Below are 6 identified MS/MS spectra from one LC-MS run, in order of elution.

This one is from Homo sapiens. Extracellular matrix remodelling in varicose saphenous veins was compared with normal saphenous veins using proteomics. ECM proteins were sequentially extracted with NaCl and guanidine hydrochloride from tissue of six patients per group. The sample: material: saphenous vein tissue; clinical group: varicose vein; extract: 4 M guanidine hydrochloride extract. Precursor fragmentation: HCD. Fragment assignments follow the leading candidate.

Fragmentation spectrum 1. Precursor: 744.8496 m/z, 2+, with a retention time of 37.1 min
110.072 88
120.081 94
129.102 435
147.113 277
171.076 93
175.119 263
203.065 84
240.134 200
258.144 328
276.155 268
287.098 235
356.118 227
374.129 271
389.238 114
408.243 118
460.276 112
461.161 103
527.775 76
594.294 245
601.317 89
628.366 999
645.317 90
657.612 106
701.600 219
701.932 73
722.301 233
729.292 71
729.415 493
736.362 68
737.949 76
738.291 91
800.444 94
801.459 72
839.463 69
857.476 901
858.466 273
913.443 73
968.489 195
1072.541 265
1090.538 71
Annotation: y6 628.366, y9 857.476, y7 729.415, y1-H2O 129.102, y2-H2O 258.144, y1 147.113, int. DGNS 374.129, y2 276.155, int. DGN 287.098, int. PAA 240.134, y3 389.238, y4 460.276, y8 800.444, y11-H2O²⁺ 527.775, y9-H2O 839.463
What it could be: {"(carb)-SDGNSQGATPAAIEK": "99%"}
Chemical formula: C59H97N19O26
Theoretical neutral mass: 1487.6852 Da
Precursor neutral mass: 1487.685 Da
Residues the ladder does not order: S1-Q6, P10-A11

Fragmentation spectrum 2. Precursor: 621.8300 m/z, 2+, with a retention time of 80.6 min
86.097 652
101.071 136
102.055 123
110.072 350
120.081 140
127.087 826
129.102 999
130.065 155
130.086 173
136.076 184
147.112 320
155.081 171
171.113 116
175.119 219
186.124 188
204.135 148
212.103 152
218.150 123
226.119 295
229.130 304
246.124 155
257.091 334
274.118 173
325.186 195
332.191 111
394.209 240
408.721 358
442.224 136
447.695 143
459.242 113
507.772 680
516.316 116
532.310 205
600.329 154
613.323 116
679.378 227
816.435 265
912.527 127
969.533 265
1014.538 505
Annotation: y1-H2O 129.102, y9²⁺ 507.772, y9 1014.538, y7²⁺ 408.721, imm(H) 110.072, y1 147.112, b2 229.130, y7 816.435, y6 679.378, y5 532.310, y1-NH3 130.086, b2-NH3 212.103, imm(F) 120.081, y2 218.150, p-NH3²⁺ 613.323, y8²⁺ 459.242, y3 332.191
What it could be: {"(carb)-GKPTHFTVNAK": "90%"}
Chemical formula: C55H87N17O16
Theoretical neutral mass: 1241.6517 Da
Precursor neutral mass: 1241.645 Da
Residues the ladder does not order: G1-K2, T7-V8

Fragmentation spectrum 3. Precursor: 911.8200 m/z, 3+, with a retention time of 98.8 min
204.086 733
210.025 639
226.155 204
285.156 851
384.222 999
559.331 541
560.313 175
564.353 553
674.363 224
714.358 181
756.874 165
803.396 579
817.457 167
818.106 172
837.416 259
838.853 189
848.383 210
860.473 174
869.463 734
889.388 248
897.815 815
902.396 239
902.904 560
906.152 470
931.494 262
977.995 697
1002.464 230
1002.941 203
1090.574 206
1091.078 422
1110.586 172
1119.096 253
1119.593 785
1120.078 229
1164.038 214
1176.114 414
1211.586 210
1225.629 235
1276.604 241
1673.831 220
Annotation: b3 384.222, b2 285.156, y19²⁺ 977.995, y7 803.396, y5 559.331, p-NH3³⁺ 906.152, y21²⁺ M+1 1091.078, y8 931.494, y16²⁺ 837.416, y22²⁺ 1119.096, y6 674.363, y16 1673.831, y21²⁺ 1090.574, y22-NH3²⁺ 1110.586
What it could be: {"(carb)-LQVLGPKPALPAGTEDTAKEDAANRK": "90%"}
Chemical formula: C117H197N35O40
Theoretical neutral mass: 2732.4457 Da
Precursor neutral mass: 2732.438 Da
Residues the ladder does not order: L1-Q2, P6-K7, P8-L10, P11-A18, A22-K26

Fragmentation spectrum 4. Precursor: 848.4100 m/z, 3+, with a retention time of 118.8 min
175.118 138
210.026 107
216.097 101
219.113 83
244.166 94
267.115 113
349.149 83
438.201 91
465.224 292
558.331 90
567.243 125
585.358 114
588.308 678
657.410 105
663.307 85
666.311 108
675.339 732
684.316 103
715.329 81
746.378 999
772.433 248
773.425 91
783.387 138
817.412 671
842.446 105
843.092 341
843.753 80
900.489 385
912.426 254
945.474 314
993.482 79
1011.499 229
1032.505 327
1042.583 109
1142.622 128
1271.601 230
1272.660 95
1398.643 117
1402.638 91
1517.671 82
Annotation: y8 746.378, y7 675.339, y6 588.308, y9 817.412, y11 1032.505, y10 945.474, b9 912.426, b10 1011.499, b8 783.387, y1 175.118, b6-H2O 567.243, b15 1398.643, b7-H2O 666.311, b7 684.316, int. SQ 216.097, b5-H2O 438.201, b10-H2O 993.482
What it could be: {"EGPTAEVVEVSAGGDLSQAASPTGASR": "90%"}
Chemical formula: C104H171N31O43
Theoretical neutral mass: 2542.2147 Da
Precursor neutral mass: 2542.208 Da
Residues the ladder does not order: E1-V7, S11-D15, P22-S26

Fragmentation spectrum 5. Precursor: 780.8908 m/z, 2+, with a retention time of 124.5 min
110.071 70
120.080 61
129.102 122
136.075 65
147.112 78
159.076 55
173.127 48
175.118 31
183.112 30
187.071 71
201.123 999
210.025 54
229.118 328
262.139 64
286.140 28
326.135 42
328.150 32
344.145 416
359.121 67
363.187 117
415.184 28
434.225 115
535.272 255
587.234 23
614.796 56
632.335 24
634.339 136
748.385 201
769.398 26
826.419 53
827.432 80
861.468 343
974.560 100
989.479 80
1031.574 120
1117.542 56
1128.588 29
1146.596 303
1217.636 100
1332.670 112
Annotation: a2 201.123, b3 344.145, y8 861.468, b2 229.118, y11 1146.596, y5 535.272, y7 748.385, y6 634.339, y1-H2O 129.102, y10 1031.574, y3 363.187, y4 434.225, y13 1332.670, y9 974.560, y12 1217.636, y1 147.112, int. DA 187.071, int. DAN(deam)G 359.121, y2 262.139, int. DA-CO 159.076, b3-H2O 326.135, y11-H2O 1128.588, b4 415.184, int. N(deam)GI 286.140, b6 587.234
What it could be: {"DIDAN(deam)GILNVTATDK": "99%"}
Chemical formula: C65H109N17O27
Theoretical neutral mass: 1559.7679 Da
Precursor neutral mass: 1559.767 Da
Residues the ladder does not order: D1-I2

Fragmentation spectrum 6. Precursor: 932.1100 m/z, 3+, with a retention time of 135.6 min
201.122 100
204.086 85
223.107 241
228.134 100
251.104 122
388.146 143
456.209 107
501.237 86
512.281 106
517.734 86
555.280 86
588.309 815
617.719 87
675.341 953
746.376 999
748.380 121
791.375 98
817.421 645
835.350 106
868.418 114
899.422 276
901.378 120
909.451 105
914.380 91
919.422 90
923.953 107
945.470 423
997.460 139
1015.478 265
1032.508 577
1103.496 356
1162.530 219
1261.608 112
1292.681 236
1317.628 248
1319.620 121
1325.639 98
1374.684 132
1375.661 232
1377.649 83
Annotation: y8 746.376, y7 675.341, y6 588.309, y9 817.421, y11 1032.508, y10 945.470, b10-H2O 1015.478, y14 1317.628, a2 223.107, b11 1162.530, y15 1374.684, b2 251.104, b12 1261.608, b8 835.350, int. LS 201.122
What it could be: {"SYEGPTAEVVEVSAGGDLSQAASPTGASR as its M+1 isotope": "90%"}
Chemical formula: C116H185N33O47
Theoretical neutral mass: 2792.3101 Da
Precursor neutral mass: 2793.308 Da (M+1 peak)
Residues the ladder does not order: S1-Y2, E3-E8, V9-E11, S13-A14, G16-L18, P24-R29